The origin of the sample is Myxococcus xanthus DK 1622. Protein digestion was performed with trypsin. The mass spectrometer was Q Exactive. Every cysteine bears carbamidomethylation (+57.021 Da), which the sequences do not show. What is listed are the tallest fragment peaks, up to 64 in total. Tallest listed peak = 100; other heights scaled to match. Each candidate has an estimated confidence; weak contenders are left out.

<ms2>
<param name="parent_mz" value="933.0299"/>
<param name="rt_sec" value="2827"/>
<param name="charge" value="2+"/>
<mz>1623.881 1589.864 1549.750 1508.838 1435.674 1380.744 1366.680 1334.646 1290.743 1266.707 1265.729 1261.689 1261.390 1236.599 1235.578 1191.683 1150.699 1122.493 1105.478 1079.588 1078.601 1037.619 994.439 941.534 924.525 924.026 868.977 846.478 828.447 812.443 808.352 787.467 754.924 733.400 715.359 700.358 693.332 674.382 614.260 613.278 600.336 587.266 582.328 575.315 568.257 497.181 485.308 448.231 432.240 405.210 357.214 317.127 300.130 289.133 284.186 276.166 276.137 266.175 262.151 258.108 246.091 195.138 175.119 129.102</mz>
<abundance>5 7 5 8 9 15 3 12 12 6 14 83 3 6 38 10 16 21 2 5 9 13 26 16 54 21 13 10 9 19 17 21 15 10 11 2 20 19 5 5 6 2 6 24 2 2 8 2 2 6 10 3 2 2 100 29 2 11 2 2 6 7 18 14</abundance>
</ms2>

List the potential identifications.
KLDKDDLLHLVGLETR, probability 99%

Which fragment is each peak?
175.119,y1
276.166,y2
405.210,y3
575.315,y5
674.382,y6
787.467,y7
924.525,y8
1037.619,y9
1150.699,y10
1265.729,y11
1380.744,y12
1508.838,y13
754.924,y13++
1623.881,y14
812.443,y14++
868.977,y15++
357.214,b3
485.308,b4
600.336,b5
715.359,b6
828.447,b7
941.534,b8
1078.601,b9
1191.683,b10
1290.743,b11
1589.864,b14
582.328,b5-H2O
924.026,precursor-H2O++

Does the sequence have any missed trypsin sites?
Count: 2. Location: after K1 and K4.

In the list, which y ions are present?
y1, y2, y3, y5, y6, y7, y8, y9, y10, y11, y12, y13, y14 and y15.

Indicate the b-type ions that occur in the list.
b3, b4, b5, b6, b7, b8, b9, b10, b11 and b14.